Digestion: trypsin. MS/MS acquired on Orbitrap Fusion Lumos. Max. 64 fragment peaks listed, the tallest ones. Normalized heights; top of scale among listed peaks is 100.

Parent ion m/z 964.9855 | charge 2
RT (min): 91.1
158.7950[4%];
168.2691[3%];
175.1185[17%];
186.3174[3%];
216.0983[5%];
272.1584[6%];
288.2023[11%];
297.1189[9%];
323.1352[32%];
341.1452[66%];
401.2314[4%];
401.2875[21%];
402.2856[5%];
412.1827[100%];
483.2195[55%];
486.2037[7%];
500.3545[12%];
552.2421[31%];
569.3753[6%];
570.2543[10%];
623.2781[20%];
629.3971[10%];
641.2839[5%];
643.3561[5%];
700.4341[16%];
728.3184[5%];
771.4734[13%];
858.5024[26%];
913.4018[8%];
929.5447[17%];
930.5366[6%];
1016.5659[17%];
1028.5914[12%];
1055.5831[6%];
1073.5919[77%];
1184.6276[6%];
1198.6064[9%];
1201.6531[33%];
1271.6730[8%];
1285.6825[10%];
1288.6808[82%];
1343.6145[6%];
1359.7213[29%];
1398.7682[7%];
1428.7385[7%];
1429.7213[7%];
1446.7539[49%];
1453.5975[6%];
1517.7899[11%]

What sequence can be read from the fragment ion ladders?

The neutral mass of the precursor (m/z 964.9855, 2+) is 1927.956 Da.

y ladder, starting at 19.018 for water plus a proton, read from the C-terminus:
y1 175.1185: +156.1007 = R
y2 288.2023: +113.0838 = L/I
y3 401.2875: +113.0852 = L/I
y4 500.3545: +99.0670 = V
y5 629.3971: +129.0426 = E
y6 700.4341: +71.0370 = A
y7 771.4734: +71.0393 = A
y8 858.5024: +87.0290 = S
y9 929.5447: +71.0423 = A
y10 1016.5659: +87.0212 = S
y11 1073.5919: +57.0260 = G
y12 1201.6531: +128.0612 = Q
y13 1288.6808: +87.0277 = S
y14 1359.7213: +71.0405 = A
y15 1446.7539: +87.0326 = S
y16 1517.7899: +71.0360 = A
The whole peptide (MH+) lies 411.17 above the last y ion, matching a gap (residues unknown)

b series, read from the N-terminus, beginning at a proton (1.007):
b? 341.1452: +340.1379 = a gap (residues unknown)
b? 412.1827: +71.0375 = A
b? 483.2195: +71.0368 = A
b? 570.2543: +87.0348 = S
b? 641.2839: +71.0296 = A
b? 728.3184: +87.0345 = S
b? 913.4018: +185.0834 = a gap that fits A + N, or G + Q (order open)

Partial sequence: [340.1379 Da]AASASQGSASAAEVLLR. Mass does not tell L from I, so L stands for either.

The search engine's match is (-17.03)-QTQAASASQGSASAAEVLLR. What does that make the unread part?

(-17.03)-QTQ accounts for the 340.1379 gap (calc. 340.138).
Calculated mass 1927.960 Da; observed 1927.956 Da.

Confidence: very strong, 99%
Assignments:
* 175.1185 = y1
* 216.0983 = int(SQ)
* 288.2023 = y2
* 323.1352 = b3-H2O
* 341.1452 = b3
* 401.2875 = y3
* 412.1827 = b4
* 483.2195 = b5
* 500.3545 = y4
* 552.2421 = b6-H2O
* 570.2543 = b6
* 623.2781 = b7-H2O
* 629.3971 = y5
* 641.2839 = b7
* 700.4341 = y6
* 728.3184 = b8
* 771.4734 = y7
* 858.5024 = y8
* 913.4018 = b10
* 929.5447 = y9
* 1016.5659 = y10
* 1055.5831 = y11-H2O
* 1073.5919 = y11
* 1184.6276 = y12-NH3
* 1201.6531 = y12
* 1288.6808 = y13
* 1359.7213 = y14
* 1428.7385 = y15-H2O
* 1429.7213 = y15-NH3
* 1446.7539 = y15
* 1517.7899 = y16